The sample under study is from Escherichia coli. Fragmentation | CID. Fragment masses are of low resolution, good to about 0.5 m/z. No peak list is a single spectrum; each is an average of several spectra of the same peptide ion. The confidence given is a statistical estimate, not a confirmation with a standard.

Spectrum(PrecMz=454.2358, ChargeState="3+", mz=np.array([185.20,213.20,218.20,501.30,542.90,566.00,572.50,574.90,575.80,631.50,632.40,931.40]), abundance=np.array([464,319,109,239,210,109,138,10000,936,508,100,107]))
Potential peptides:
1. VIFDAM(+15.99)HALEAK (90%)
Modified residues: oxidation on M6; Elemental formula: C61H97N15O18S; Theoretical neutral mass: 1359.6857 Da; Share of listed intensity explained: 88%; Backbone bonds with an ion: 4 of 11; Protein match: PEP-dependent dihydroxyacetone kinase, phosphoryl donor subunit DhaM (dhaM, P37349); Position in protein: 120-131; Order taken from the database: D4-E10, A11-K12
Peaks accounted for: 574.90 y10²⁺ | 631.50 y11²⁺ | 185.20 a2 | 213.20 b2 | 501.30 y9²⁺ | 218.20 y2